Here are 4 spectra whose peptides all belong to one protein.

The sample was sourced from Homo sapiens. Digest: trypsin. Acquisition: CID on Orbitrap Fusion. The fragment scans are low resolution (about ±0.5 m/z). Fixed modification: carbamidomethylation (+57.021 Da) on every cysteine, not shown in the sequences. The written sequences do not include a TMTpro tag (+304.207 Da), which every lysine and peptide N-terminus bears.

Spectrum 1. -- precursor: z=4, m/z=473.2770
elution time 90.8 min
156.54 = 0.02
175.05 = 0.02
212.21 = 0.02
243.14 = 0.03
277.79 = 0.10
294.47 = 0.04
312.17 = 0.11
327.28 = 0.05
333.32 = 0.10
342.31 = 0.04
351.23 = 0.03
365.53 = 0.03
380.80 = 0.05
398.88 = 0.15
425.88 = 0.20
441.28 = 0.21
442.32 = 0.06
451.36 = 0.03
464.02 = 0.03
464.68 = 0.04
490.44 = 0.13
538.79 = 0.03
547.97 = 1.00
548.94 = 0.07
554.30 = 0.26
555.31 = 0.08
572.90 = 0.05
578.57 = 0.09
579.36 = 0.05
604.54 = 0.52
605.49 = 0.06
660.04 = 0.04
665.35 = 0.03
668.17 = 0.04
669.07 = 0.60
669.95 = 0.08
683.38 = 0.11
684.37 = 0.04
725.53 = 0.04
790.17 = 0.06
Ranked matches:
1) LKEDLEIEHR	firm, 99%
Fragment annotation: y1 = 175.05; y2 = 312.17; y3 = 441.28; y4 = 554.30; y4 2+ = 277.79; y5 = 683.38; y5 2+ = 342.31; y6 2+ = 398.88; b2 2+ = 425.88; b3 2+ = 490.44; b4 2+ = 547.97; b5 2+ = 604.54; b6 2+ = 669.07; b7 2+ = 725.53; b8 2+ = 790.17; y5-H2O 2+ = 333.32; y3 isotope = 442.32; y4 isotope = 555.31; y5 isotope = 684.37

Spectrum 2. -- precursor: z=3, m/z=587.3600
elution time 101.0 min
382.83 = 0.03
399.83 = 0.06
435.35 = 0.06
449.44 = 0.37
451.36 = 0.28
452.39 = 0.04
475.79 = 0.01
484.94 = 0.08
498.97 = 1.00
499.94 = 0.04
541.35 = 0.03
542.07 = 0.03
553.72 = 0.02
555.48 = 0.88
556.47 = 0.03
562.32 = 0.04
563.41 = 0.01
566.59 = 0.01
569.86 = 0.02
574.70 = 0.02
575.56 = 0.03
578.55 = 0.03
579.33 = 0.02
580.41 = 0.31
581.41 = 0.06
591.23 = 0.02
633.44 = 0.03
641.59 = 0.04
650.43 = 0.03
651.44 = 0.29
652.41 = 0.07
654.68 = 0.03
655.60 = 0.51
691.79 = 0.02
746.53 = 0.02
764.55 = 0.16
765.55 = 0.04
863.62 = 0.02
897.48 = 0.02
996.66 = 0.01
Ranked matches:
1) HQLDVVIAEK	firm, 99%
Fragment annotation: y1 = 451.36; y2 = 580.41; y3 = 651.44; y4 = 764.55; y4 2+ = 382.83; y5 = 863.62; b4 2+ = 399.83; b5 2+ = 449.44; b6 = 996.66; b6 2+ = 498.97; b7 2+ = 555.48; y2-H2O = 562.32; y3-H2O = 633.44; b9 2+ or a3 = 655.60; y1 isotope = 452.39; y2-H2O isotope = 563.41; y2 isotope = 581.41; y3 isotope = 652.41; y4 isotope = 765.55

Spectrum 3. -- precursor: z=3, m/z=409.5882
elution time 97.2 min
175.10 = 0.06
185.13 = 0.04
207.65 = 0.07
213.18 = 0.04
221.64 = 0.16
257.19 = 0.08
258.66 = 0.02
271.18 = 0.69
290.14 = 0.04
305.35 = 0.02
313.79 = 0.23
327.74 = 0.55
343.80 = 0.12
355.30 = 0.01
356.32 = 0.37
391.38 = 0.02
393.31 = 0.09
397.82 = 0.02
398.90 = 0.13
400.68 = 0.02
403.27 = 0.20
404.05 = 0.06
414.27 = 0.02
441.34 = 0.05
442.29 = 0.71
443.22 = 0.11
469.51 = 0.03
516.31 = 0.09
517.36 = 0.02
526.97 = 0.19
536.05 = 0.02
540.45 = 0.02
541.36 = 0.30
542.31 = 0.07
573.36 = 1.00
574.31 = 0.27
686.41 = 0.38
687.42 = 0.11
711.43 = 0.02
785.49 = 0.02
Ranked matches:
1) HVLGILDR	firm, 99%
Fragment annotation: y1 = 175.10; y2 = 290.14; y3 = 403.27; y4 = 516.31; y5 = 573.36; y6 = 686.41; y6 2+ = 343.80; y7 = 785.49; y7 2+ = 393.31; b1 = 442.29; b1 2+ = 221.64; b2 = 541.36; b2 2+ = 271.18; b3 2+ = 327.74; b4 = 711.43; b4 2+ = 356.32; b6 2+ = 469.51; b7 2+ = 526.97; b1 isotope = 443.22; y4 isotope = 517.36; b2 isotope = 542.31; y5 isotope = 574.31; y6 isotope = 687.42

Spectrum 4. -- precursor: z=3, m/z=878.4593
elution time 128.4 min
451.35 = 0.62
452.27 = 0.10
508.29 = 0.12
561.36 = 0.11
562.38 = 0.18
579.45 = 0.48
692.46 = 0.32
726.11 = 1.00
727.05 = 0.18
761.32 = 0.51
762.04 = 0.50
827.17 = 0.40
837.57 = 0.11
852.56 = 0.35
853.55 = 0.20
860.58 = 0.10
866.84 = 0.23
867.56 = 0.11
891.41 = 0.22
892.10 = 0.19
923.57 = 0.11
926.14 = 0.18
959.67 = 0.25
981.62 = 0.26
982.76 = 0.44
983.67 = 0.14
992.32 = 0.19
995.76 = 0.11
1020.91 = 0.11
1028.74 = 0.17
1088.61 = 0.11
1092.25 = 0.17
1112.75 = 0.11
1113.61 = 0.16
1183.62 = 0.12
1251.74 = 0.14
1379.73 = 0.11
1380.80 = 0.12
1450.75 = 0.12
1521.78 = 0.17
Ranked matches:
1) IQEQGVEYQAAMECLQK	firm, 99%
Fragment annotation: y1 = 451.35; y2 = 579.45; y3 = 692.46; y4 = 852.56; y5 = 981.62; y6 = 1112.75; y7 = 1183.62; b5 = 860.58; b6 = 959.67; b7 = 1088.61; b8 = 1251.74; b9 = 1379.73; b10 = 1450.75; b10 2+ = 726.11; b11 = 1521.78; b11 2+ = 761.32; b12 2+ = 827.17; b13 2+ = 891.41; b16 2+ = 1092.25; y2-H2O = 561.36; y2-NH3 = 562.38; y1 isotope = 452.27; y4 isotope = 853.55

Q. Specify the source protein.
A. A-kinase anchor protein 9 (AKAP9, Q99996).